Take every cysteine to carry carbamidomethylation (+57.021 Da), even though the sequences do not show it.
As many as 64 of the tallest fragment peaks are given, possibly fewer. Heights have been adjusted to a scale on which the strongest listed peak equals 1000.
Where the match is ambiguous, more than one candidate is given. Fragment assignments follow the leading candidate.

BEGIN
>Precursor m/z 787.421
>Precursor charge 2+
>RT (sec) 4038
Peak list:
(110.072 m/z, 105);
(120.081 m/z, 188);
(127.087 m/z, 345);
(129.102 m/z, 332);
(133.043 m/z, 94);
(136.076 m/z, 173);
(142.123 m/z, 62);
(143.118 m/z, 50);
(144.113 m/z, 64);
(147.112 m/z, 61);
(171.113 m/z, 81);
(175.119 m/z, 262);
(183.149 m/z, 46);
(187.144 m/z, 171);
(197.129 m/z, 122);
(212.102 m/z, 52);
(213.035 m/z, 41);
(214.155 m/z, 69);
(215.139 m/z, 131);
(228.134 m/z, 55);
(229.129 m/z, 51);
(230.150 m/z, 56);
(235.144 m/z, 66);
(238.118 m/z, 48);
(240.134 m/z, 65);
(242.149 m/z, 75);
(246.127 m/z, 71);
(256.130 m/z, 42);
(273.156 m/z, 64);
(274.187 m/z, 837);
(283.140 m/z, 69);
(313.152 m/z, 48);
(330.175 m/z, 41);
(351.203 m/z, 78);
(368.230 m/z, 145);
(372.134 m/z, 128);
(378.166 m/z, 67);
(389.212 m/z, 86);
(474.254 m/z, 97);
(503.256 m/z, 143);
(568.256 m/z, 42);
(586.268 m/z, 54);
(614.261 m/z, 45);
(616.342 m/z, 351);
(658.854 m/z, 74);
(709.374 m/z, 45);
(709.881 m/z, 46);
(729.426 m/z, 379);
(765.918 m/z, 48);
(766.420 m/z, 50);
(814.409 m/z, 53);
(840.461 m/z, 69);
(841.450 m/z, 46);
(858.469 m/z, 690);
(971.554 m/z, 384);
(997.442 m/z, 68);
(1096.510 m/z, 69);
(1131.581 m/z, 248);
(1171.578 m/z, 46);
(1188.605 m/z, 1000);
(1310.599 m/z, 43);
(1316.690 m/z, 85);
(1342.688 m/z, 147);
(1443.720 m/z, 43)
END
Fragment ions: no ion series assigned
Best hit: no reliable match
Neutral mass: 1572.827 Da

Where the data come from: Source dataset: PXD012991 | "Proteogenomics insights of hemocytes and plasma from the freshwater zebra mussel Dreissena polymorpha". The sample was sourced from Dreissena polymorpha. Proteolysis: trypsin. MS/MS acquired on Q Exactive.